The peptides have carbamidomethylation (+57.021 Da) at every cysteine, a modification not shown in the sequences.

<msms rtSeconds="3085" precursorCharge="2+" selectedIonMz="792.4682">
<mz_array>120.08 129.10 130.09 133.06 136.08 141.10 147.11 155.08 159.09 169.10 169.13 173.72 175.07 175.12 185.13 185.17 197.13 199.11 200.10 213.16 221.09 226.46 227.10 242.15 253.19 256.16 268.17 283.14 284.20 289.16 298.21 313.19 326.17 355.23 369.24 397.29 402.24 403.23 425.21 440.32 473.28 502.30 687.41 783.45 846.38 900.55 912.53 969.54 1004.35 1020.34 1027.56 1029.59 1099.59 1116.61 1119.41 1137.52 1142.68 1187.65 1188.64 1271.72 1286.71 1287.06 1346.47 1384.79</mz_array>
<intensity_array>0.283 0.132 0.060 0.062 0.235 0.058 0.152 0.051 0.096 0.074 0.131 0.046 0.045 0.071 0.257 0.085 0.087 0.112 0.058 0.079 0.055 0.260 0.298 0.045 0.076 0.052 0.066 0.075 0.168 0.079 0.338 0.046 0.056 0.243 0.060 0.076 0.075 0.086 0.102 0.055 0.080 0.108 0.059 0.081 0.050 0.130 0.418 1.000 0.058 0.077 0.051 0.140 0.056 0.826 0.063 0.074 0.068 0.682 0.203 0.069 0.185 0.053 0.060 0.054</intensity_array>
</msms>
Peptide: LAIVAFGPQTLALGGR - 99%
Modified residues: none
Precursor error: +1.5 ppm
Bond coverage: 11 of 15
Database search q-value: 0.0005
Residues the ladder does not order: L1-A2, P8-Q9, T10-L11
Peak labels: y10 (969.54), y11 (1116.61), y12 (1187.65), y9 (912.53), b3 (298.21), immonium F (120.08), b2 (185.13), int(AIVA) (355.23), y13 (1286.71), int(AIV) (284.20), int(IV-CO) (185.17), prec-H2O++ (783.45), y5 (473.28), y3 (289.16), int(IV) (213.16), b4 (397.29), y4 (402.24), y1 (175.12), y7 (687.41), y11-NH3 (1099.59), int(GP) (155.08), int(ALG) (242.15)

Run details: Recorded for this sample: organism: Mycobacterium smegmatis; material: cell lysate immunoprecipitate; treatment: anti-FLAG pull-down; time: 12 h growth. Enzymatic digestion was performed using trypsin. These are HCD spectra acquired on orbitrap.